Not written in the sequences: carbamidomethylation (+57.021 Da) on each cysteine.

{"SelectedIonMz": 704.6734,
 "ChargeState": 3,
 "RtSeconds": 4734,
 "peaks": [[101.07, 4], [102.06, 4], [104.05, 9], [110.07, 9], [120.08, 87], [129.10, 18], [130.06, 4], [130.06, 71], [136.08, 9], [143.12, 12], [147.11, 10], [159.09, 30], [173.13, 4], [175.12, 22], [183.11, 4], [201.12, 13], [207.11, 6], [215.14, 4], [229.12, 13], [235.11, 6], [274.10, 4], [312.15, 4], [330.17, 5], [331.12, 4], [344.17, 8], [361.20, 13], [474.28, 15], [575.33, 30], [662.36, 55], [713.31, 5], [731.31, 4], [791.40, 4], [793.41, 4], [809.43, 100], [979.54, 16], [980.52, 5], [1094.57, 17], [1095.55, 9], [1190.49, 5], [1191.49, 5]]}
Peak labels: 175.12 [y1 +R], 361.20 [y2 +W], 474.28 [y3 +L], 575.33 [y4 +T], 662.36 [y5 +S], 809.43 [y6 +F], 979.54 [y8 +GI], 1094.57 [y9 +D], 229.12 [b2 +LD], 330.17 [b3 +T], 731.31 [b7], 1190.49 [b11], 344.17 [y2-17], 312.15 [b3-18], 713.31 [b7-18], 201.12 [a2], 207.11 [internal FS-28], 215.14 [internal TL], 235.11 [internal FS], 274.10 [internal TDG], 331.12 [internal TND], 120.08 [immonium F], 159.09 [immonium W], 1191.49 [b11 isotope]
Peptide call: LDTATNDWTDGIFSTLWR (near certain)
Modifications: none
Elemental formula: C95H138N24O31
Monoisotopic mass: 2110.9960 Da
Explained intensity: 72%
Backbone bonds with an ion: 12 of 17
Organism: Homo sapiens
Measured neutral mass: 2110.998 Da
Stretches of unproven order: L1-D2, A4-D7, W8-T9

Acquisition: The sample analysed here came from Homo sapiens. Sample conditions: material: ejaculated spermatozoa. Protein cleavage by trypsin. Ions fragmented via HCD.